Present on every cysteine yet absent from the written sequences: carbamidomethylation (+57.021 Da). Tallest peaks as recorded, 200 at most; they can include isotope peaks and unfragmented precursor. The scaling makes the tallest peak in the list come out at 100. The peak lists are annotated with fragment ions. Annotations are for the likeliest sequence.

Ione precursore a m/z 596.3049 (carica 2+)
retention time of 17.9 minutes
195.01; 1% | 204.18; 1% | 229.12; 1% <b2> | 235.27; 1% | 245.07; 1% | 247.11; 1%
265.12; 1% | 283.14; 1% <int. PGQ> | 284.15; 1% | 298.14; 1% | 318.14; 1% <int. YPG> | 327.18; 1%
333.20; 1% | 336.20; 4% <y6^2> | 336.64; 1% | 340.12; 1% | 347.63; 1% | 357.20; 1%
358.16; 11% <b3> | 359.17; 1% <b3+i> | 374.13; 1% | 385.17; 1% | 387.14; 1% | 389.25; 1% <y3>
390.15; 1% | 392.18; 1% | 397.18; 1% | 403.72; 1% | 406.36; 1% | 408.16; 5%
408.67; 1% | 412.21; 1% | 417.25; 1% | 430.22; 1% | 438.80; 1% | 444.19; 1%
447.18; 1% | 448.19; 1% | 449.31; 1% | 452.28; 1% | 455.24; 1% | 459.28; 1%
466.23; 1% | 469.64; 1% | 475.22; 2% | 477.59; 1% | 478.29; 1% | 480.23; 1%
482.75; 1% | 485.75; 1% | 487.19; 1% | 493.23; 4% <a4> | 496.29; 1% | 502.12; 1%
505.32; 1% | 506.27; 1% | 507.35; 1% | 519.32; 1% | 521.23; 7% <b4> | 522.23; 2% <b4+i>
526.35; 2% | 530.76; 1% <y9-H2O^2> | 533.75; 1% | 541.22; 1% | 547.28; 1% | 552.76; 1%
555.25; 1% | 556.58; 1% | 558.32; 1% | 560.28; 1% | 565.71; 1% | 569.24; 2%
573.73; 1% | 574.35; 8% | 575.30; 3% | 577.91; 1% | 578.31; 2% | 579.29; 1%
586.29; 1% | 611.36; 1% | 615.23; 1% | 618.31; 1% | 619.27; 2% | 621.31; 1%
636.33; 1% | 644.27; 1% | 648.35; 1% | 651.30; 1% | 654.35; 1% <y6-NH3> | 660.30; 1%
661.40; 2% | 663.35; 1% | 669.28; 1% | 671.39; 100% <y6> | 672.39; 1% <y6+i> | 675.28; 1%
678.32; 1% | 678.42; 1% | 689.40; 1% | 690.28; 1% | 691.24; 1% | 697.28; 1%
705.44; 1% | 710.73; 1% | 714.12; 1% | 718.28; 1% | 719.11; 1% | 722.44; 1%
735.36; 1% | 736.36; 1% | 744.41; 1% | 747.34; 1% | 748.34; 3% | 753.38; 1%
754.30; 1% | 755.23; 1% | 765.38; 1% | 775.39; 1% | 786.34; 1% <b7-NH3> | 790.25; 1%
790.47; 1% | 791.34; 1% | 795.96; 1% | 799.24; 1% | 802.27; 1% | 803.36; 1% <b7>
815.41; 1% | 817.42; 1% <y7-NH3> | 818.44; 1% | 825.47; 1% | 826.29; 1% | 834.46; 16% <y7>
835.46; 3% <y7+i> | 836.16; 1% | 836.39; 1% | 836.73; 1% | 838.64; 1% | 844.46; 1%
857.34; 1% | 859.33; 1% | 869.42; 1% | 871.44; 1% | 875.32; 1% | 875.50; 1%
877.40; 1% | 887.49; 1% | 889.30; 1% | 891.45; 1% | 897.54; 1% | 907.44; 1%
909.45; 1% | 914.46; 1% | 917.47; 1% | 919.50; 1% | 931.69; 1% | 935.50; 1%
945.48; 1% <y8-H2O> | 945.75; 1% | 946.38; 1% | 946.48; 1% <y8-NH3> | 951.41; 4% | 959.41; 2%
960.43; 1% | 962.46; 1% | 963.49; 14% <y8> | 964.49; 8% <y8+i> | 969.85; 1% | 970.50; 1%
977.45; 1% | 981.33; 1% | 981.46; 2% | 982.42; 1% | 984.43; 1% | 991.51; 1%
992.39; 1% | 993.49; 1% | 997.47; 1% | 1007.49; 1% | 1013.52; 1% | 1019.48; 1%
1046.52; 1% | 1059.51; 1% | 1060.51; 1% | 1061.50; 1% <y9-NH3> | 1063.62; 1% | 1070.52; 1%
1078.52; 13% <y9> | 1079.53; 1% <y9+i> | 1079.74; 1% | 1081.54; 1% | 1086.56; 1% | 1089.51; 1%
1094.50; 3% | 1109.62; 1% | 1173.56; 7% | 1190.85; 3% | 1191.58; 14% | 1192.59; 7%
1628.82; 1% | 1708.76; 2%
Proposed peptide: LDEYPGQLTR
Estimated confidence: confident
Mods: none
Calculated mass: 1190.5932 Da
Matched intensity: 54%
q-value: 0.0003

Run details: The sample originates from Phytophthora nicotianae. Sample details: material: zoospore flagella membrane fraction; time: zoospore stage; medium: V8 liquid medium, then 2% water agar for 7 days, zoospores released in water; extract: membrane-enriched (Mem-PER), SDS-PAGE gel band in-gel tryptic digest. The digesting enzyme was trypsin. Mass spectrometer used: timsTOF Pro.